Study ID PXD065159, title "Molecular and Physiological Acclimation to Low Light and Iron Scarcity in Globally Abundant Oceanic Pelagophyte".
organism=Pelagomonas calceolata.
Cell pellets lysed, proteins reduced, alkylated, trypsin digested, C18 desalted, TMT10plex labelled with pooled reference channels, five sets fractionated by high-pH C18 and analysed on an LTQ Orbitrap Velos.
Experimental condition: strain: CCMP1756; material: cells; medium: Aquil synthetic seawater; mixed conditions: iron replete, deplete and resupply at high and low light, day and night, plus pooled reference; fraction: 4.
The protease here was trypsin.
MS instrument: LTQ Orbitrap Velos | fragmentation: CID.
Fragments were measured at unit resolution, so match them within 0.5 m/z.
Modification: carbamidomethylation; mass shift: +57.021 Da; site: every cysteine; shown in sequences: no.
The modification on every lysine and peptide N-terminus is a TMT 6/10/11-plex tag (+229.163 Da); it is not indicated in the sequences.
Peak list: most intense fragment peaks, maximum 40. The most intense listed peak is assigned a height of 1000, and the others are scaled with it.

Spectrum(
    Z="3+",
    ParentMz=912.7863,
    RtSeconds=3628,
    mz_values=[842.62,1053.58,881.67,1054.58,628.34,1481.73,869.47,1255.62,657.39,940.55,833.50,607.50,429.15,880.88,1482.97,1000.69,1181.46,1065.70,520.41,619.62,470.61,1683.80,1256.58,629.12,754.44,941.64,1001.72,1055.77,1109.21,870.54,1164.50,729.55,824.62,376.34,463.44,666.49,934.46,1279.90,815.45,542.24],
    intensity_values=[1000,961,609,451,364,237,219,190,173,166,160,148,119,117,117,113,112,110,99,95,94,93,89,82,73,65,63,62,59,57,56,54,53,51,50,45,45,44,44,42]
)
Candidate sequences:
- AAGLDPDALPESDPSAMDFSGSK	99%
PTMs: only the fixed ones
Calculated mass: 2735.3366 Da
Precursor error: +0.2 ppm
Explained intensity: 77%
Bonds covered: 12 of 22
Neutral mass: 2735.337 Da
Order not fixed by the main ion series: A1-G3, P6-A8, P10-E11, S12-D13, P14-A16, M17-F19
Assignments: 376.34 is y1, 429.15 is b3, 463.44 is y2, 520.41 is y3, 542.24 is b4, 607.50 is y4, 628.34 is y10++, 657.39 is b5, 729.55 is y12++, 824.62 is b15-H2O++, 833.50 is b15++ or y14-H2O++, 842.62 is y14++, 869.47 is y6 or b7, 940.55 is b8, 941.64 is b8 isotope, 1000.69 is y7, 1001.72 is y7 isotope, 1053.58 is b9, 1054.58 is b9 isotope, 1065.70 is b19++, 1109.21 is b20++, 1181.46 is b22++, 1255.62 is y10, 1256.58 is y10 isotope, 1481.73 is b13, 1683.80 is y14